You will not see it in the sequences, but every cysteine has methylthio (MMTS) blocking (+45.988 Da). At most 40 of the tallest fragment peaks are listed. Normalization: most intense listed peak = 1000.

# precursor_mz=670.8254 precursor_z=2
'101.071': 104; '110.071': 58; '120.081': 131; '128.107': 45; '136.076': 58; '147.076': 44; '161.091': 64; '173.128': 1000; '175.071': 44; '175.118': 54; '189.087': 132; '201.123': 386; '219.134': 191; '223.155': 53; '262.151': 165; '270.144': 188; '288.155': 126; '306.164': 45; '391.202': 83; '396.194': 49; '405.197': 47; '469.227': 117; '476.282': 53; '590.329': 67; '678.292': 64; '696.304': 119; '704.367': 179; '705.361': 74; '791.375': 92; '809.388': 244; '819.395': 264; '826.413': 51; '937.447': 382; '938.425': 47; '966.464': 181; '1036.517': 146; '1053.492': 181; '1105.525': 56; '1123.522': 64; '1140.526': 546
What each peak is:
y1: 175.12
y2: 262.15
y4: 476.28
y5: 590.33
y6: 704.37
y7: 819.40
y8: 966.46
y9: 1053.49
y10: 1140.53
b2: 201.12
b3: 288.16
b3-H2O: 270.14
a2: 173.13
int SS-CO: 147.08
int SS: 175.07
imm F: 120.08
Peptide: SISSFDNNTISR
P(correct): 99%
Monoisotopic mass: 1339.6368 Da
Intensity explained: 60%
Cleavages seen: 9 of 11
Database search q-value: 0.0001
Protein: U3 small nucleolar RNA-associated protein 10 (UTP10, P42945)
Protein positions: 1512-1523
Taxon: Saccharomyces cerevisiae
Precursor neutral mass: 1339.636 Da
Order not shown by the fragments: S1-I2, T9-I10

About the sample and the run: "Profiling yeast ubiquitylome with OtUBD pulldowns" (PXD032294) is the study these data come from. Sample organism: Saccharomyces cerevisiae. The peptides result from digestion with trypsin. The mass spectrometer used for acquisition was Q Exactive.